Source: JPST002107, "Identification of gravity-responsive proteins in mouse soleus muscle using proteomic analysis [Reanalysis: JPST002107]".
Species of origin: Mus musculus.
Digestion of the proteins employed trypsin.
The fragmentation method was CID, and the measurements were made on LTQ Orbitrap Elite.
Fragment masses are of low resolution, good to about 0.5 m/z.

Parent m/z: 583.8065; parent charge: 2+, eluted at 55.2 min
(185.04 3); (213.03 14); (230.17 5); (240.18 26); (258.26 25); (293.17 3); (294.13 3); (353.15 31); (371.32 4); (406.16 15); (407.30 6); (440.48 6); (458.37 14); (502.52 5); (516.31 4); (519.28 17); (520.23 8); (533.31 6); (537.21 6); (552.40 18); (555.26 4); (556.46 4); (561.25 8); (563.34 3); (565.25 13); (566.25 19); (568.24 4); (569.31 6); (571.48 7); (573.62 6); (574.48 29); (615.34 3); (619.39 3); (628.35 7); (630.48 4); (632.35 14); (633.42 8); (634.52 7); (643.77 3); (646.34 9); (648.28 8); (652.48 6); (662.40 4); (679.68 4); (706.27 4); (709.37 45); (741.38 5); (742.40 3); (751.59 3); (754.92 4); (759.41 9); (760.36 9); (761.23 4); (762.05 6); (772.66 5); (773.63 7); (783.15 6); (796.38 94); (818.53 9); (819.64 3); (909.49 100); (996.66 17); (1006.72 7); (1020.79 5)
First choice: (cam)-LSISGDYNLK
Estimated confidence: medium, 80%
Explained peaks: {"537.21": "y_4", "652.48": "y_5 +D", "709.37": "y_6 +G", "796.38": "y_7 +S", "909.49": "y_8 +I", "996.66": "y_9 +S", "258.26": "b_2 +(cam)-LS", "371.32": "b_3 +I", "458.37": "b_4 +S", "630.48": "b_6 +GD", "519.28": "y_4-H2O", "240.18": "b_2-H2O", "353.15": "b_3-H2O", "230.17": "a_2"}